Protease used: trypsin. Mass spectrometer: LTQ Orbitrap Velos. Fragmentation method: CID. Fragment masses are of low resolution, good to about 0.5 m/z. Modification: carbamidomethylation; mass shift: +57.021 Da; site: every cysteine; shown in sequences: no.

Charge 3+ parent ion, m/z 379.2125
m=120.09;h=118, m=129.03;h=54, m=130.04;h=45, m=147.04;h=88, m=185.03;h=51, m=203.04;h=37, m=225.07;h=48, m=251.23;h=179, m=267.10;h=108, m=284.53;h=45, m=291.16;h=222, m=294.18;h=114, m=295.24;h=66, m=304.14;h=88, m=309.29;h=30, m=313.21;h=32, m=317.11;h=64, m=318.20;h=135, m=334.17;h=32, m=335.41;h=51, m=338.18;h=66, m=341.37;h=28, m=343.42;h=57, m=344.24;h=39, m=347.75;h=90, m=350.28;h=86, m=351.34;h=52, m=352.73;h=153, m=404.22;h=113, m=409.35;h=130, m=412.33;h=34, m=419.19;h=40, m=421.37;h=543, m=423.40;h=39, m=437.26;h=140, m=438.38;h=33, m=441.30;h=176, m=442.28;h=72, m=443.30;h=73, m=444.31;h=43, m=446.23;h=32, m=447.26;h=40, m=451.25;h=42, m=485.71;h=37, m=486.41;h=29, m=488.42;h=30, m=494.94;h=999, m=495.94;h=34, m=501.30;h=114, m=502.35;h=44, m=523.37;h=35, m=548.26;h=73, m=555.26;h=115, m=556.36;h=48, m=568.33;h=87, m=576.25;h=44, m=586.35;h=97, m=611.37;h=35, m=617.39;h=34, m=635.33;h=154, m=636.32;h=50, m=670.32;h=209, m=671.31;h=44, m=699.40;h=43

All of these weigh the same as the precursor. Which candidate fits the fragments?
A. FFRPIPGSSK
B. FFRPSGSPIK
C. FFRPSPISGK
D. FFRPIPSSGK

Result: C, FFRPSPISGK.

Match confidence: 0.99
Ions assigned: 120.09: Imm-F | 147.04: y1 | 251.23: y5²⁺ | 267.10: a2 | 291.16: y3 | 318.20: b5²⁺ | 404.22: y4 | 421.37: y8²⁺ | 451.25: b3 | 494.94: y9²⁺ | 501.30: y5 | 502.35: y5 isotope | 548.26: b4 | 635.33: b5 | 636.32: b5 isotope